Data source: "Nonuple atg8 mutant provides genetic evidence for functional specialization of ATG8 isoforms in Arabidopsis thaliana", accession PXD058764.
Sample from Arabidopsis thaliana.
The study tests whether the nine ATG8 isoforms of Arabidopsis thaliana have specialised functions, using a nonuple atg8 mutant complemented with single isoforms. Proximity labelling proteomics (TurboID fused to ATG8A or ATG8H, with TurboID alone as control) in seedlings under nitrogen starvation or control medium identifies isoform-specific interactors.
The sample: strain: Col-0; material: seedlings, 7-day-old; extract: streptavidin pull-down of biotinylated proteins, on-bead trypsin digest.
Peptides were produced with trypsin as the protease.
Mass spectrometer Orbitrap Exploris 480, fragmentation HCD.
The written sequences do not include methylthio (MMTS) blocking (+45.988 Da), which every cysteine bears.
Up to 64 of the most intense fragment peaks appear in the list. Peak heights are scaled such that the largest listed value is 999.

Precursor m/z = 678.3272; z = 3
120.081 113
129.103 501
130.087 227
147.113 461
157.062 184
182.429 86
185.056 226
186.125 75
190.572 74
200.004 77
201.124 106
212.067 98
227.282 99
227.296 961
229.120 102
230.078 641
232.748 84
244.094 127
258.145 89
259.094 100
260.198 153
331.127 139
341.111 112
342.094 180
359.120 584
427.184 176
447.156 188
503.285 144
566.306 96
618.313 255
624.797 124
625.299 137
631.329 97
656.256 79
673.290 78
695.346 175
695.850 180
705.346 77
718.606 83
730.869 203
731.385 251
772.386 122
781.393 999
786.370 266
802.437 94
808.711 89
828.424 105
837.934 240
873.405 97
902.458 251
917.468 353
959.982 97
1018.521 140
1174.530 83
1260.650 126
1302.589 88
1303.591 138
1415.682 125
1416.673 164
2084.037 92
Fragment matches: y1-18 (129.103), y1-17 (130.087), y1 (147.113), b2-18 (212.067), b2 (230.078), internal EE (259.094), y2 (260.198), a3 (331.127), b3-18 (341.111), b3-17 (342.094), b3 (359.120), y10^2 (566.306), y12^2 (695.346), y12^2 M+1 (695.850), y13^2 (730.869), y14-18^2 (772.386), y14^2 (781.393), y15^2 (837.934), y16^2 (902.458), y8 (917.468), y9 (1018.521), y11 (1260.650)
Ranked matches: {"NN(deam)EITAEEITERDEGALK": "about even, 60%", "N(deam)NEITAEEITERDEGALK": "about even, 40%"}
Localization is not certain.